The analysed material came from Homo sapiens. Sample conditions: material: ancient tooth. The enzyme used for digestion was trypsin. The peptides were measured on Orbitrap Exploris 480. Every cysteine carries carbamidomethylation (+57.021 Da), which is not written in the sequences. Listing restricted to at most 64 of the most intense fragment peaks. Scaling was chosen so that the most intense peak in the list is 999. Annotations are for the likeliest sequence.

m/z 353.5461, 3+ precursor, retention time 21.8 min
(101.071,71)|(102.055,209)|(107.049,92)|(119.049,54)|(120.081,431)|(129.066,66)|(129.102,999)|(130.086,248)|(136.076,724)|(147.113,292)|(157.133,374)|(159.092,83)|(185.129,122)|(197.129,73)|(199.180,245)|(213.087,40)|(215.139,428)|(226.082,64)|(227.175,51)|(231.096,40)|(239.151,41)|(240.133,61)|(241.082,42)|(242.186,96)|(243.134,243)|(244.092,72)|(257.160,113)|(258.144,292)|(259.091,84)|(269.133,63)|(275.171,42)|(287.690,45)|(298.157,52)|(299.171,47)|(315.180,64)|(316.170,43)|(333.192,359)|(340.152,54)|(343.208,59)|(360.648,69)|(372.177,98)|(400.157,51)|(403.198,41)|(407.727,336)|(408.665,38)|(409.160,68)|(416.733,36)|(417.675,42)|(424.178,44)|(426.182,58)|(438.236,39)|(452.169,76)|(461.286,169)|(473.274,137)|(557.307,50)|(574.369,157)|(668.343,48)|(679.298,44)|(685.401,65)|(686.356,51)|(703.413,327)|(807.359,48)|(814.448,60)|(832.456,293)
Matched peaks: imm. E 102.055 | y1-H2O 129.102 | y1-NH3 130.086 | y1 147.113 | imm. W 159.092 | a2 199.180 | b2 227.175 | y4²⁺ 287.690 | y2-H2O 315.180 | y2 333.192 | y5-H2O²⁺ 343.208 | int. LEE 372.177 | y6-H2O²⁺ 407.727 | y6²⁺ 416.733 | y3 461.286 | y7²⁺ 473.274 | int. ELKW 557.307 | y4 574.369 | y5-H2O 685.401 | y5 703.413 | y6-H2O 814.448 | y6 832.456
Interpretation: LLEELKWK (firm, 99%)
Modified residues: none
Chemical formula: C51H83N11O13
Monoisotopic mass: 1057.6172 Da
Error: -0.7 ppm
Intensity explained: 49%
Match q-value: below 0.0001